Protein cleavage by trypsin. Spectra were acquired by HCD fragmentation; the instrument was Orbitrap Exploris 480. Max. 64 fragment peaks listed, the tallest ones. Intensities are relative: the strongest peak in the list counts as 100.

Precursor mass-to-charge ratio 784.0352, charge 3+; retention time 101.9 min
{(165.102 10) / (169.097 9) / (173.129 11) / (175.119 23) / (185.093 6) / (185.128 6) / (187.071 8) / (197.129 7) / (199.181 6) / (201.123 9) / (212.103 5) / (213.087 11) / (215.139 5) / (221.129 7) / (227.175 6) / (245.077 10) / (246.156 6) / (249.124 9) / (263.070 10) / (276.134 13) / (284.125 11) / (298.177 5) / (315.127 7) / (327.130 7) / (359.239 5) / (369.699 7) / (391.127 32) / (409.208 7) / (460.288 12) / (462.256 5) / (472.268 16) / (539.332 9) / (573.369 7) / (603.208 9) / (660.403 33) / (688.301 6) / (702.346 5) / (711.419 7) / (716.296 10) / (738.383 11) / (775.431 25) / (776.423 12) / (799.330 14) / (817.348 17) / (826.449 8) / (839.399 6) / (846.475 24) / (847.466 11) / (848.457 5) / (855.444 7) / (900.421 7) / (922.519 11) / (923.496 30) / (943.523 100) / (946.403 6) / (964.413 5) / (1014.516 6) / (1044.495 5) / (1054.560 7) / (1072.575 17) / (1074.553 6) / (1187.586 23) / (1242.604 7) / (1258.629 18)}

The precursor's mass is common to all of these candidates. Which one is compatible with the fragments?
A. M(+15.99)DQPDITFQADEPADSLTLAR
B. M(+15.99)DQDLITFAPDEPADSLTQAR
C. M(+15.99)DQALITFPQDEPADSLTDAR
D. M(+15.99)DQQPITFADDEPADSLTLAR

A. Number of matched b and y ions: 19 for A, 5 for B, 5 for C and 15 for D.

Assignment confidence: 99%
Peak labels:
ion	m/z
internal-PA	169.097
internal-SL-CO	173.129
y1	175.119
internal-PD-CO	185.093
internal-LA	185.128
internal-AD	187.071
internal-IT-H2O	197.129
internal-SL	201.123
internal-PD	213.087
internal-IT	215.139
internal-TF-CO	221.129
internal-DE	245.077
y2	246.156
internal-TF	249.124
b2	263.070
internal-FQ	276.134
internal-PAD	284.125
internal-QAD	315.127
b3-CH4SO	327.130
y3	359.239
b3	391.127
y4	460.288
y9²⁺	472.268
y5	573.369
b5	603.208
y6	660.403
a6	688.301
internal-PDITFQ	702.346
b6	716.296
y7	775.431
b7-H2O	799.330
b7	817.348
y8	846.475
y9	943.523
b8-H2O	946.403
b8	964.413
y10-H2O	1054.560
y10	1072.575
y11	1187.586
y12	1258.629